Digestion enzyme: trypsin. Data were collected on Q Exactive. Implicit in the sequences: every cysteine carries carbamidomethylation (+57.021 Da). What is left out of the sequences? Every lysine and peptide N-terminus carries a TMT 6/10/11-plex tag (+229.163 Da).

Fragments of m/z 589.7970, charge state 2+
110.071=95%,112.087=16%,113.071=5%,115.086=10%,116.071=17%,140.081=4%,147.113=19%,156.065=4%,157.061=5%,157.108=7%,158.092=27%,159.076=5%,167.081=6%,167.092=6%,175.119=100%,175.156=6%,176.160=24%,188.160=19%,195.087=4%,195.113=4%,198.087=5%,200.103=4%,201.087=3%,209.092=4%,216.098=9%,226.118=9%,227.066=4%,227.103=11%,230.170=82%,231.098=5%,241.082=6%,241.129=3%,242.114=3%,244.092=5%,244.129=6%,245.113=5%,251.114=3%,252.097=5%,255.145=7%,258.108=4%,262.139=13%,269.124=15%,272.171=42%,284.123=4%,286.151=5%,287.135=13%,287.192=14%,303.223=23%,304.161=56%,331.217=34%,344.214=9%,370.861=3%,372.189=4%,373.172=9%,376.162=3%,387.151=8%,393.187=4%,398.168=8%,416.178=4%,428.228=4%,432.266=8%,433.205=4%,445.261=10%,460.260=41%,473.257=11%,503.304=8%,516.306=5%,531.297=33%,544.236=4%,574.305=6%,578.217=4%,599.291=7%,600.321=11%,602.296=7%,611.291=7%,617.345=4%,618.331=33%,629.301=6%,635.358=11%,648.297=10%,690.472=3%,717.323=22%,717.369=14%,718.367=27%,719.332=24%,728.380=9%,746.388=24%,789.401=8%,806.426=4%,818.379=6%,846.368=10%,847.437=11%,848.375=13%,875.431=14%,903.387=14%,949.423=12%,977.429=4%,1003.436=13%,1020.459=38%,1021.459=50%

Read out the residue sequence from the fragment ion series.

For precursor m/z 589.7970 and charge 2+: neutral mass 1177.579 Da.

The y-ion series, read from the C-terminus, with a start of 19.018 (water plus a proton):
y1 175.119: +156.101 = R
y2 304.161: +129.042 = E
y3 433.205: +129.044 = E
y5 648.297: +215.092 = a gap consistent with N + T, or Q + S
y6 719.332: +71.035 = A
y7 848.375: +129.043 = E
Delta (MH+ - last y): 330.21 = T with the terminal +229.16

b ladder (N-terminus first), start = proton (1.007):
b1 331.217: +330.210 = T with the terminal +229.16
b2 460.260: +129.043 = E
b3 531.297: +71.037 = A
b4 618.331: +87.034 = S
b5 746.388: +128.057 = Q
b6 875.431: +129.043 = E
Step from the final b ion to the whole peptide (MH+ - H2O): 285.15 = a gap consistent with E + R, or V + W

Matched peptide: TEASQEER. Calculated mass: 1177.578 Da.

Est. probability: 0.99
Fragment annotation:
- R-NH3 immonium, 112.087
- y1-H2O+, 157.108
- y1-NH3+, 158.092
- y1+, 175.119
- whole tag, 230.170
- y2-H2O+, 286.151
- y2-NH3+, 287.135
- a1+, 303.223
- y2+, 304.161
- b1+, 331.217
- int QEE, 387.151
- y3-NH3+, 416.178
- a2+, 432.266
- y3+, 433.205
- b2+, 460.260
- a3+, 503.304
- b3+, 531.297
- y4-NH3+, 544.236
- b4-H2O+, 600.321
- b4+, 618.331
- y5+, 648.297
- y6+, 719.332
- b5-H2O+, 728.380
- b5+, 746.388
- a6+, 847.437
- y7+, 848.375
- b6+, 875.431